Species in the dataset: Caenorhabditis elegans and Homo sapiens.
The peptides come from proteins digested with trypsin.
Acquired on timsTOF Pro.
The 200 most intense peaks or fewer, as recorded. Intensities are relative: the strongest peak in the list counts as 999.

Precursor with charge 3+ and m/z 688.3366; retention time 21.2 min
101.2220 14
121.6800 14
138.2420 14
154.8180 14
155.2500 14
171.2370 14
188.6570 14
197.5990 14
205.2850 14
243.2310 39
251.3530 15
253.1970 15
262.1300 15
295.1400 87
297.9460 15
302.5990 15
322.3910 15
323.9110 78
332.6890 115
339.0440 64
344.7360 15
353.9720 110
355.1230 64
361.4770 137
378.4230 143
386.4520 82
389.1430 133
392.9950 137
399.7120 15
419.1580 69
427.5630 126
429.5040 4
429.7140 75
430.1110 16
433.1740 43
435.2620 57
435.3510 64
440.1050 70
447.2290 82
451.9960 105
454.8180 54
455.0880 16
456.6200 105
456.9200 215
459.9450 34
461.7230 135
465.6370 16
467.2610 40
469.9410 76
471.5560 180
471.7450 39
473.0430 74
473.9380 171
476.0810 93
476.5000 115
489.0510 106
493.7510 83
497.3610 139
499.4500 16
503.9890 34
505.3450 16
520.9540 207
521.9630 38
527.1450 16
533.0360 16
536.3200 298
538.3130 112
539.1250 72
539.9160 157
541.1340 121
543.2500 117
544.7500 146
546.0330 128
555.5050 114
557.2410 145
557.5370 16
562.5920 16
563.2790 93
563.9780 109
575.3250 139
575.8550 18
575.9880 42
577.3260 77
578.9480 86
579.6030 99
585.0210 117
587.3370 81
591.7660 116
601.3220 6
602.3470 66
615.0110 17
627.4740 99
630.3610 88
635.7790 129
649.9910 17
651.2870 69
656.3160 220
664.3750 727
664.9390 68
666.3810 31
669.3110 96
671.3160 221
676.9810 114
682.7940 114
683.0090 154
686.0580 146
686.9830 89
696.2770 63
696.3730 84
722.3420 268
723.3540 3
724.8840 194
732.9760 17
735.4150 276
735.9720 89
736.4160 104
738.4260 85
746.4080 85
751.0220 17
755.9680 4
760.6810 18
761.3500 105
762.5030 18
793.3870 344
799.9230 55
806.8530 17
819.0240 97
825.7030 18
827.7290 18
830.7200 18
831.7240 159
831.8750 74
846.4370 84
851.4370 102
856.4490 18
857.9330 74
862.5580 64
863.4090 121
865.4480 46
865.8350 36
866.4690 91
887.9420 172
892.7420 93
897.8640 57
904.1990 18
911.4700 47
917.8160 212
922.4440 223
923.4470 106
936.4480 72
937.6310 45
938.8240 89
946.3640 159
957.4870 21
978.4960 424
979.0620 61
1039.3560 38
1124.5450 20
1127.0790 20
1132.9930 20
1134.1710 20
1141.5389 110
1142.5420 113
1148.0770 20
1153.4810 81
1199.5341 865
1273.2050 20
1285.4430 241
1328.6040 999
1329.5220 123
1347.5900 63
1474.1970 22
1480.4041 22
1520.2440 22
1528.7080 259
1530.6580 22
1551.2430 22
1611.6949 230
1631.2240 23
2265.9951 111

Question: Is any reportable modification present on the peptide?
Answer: Yes, this peptide has oxidation on M6.

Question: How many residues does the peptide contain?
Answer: The peptide has 17 residues.

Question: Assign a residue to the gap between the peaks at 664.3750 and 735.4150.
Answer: Here the gap is 71.0400, a match for alanine (A) with its residue mass of 71.0371.

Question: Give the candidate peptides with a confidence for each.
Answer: KFVEAM[Oxidation]AEYNEAQTLFR [near certain]

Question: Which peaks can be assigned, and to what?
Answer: y3+ 435.2620 | y4+ 536.3200 | y5+ 664.3750 | y5++ 332.6890 | y6+ 735.4150 | y8+ 978.4960 | y9+ 1141.5389 | y11++ 671.3160 | b5+ 575.3250 | b6+ 722.3420 | b7+ 793.3870 | b8+ 922.4440 | b8++ 461.7230 | b9++ 543.2500 | b10+ 1199.5341 | b11+ 1328.6040 | y7-H2O+ 846.4370 | y9-NH3+ 1124.5450 | b10-NH3++ 591.7660 | b14-NH3+ 1611.6949 | b16-NH3++ 936.4480 | internal EAM[Oxidation]A 419.1580 | y6+ 13C 736.4160 | b8+ 13C 923.4470 | y9+ 13C 1142.5420

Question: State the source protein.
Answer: Syntaxin-2 (STX2, P32856, Homo sapiens), residues 125 to 141.